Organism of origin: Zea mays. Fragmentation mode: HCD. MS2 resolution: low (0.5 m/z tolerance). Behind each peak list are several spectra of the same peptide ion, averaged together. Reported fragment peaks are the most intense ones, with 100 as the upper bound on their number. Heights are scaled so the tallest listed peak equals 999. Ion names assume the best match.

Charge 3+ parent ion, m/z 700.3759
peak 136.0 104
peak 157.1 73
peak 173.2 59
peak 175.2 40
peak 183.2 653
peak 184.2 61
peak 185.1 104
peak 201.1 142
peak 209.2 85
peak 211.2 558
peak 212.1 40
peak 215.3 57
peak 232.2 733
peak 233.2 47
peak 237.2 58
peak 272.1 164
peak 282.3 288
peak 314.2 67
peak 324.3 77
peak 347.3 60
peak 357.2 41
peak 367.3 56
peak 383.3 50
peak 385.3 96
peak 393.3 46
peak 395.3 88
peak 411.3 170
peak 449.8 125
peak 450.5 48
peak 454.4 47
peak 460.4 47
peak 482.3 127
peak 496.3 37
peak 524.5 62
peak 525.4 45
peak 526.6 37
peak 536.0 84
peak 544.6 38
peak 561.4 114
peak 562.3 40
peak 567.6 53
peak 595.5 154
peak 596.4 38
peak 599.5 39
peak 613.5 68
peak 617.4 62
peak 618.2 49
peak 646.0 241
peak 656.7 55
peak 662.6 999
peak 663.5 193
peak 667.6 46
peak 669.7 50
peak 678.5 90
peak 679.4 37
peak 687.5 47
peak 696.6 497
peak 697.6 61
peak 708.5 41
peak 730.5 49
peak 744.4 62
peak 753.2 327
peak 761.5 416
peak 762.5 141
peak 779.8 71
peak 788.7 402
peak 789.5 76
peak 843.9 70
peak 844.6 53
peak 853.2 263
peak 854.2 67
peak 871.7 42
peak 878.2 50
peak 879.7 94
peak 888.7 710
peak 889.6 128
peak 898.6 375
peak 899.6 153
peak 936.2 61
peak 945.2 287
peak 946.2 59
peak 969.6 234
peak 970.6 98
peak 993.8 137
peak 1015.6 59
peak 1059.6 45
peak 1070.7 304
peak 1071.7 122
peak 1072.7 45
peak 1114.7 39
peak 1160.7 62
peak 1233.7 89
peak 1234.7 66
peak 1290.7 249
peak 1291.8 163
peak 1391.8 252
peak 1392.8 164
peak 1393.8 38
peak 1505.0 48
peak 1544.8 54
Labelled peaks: y6 or y19^3+ (662.6) | y2 (232.2) | y17^2+ (888.7) | a2 (183.2) | b2 (211.2) | y13^2+ (696.6) | y7 (761.5) | y15^2+ (788.7) | y8 (898.6) | y14^2+ (753.2) | y10 (1070.7) | y18^2+ (945.2) | y16^2+ (853.2) | y13 (1391.8) | y12 (1290.7) | y12^2+ (646.0) | y9 (969.6) | y13 isotope (1392.8) | y12 isotope (1291.8) | b6 (595.5) | y8 isotope (899.6) | y7 isotope (762.5) | y19^2+ (993.8) | y8^2+ (449.8) | y10 isotope (1071.7) | y5 (561.4) | imm. Y (136.0) | y9 isotope (970.6) | y17-18^2+ (879.7) | y11 (1233.7) | b4 (395.3) | y10^2+ (536.0) | b3 (324.3) | y11 isotope (1234.7) | y11^2+ (617.4) | b5 (524.5) | y3 (347.3) | y2-17 (215.3) | y14 (1505.0) | y4 (460.4) | b7 (708.5) | y5 isotope (562.3) | y1 (175.2) | b6 isotope (596.4)
ID: IPLAEALTGYTAHVTTLDGR (0.99)
Elemental formula: C93H151N25O30
Theoretical neutral mass: 2098.1059 Da
Bond coverage: 18 of 19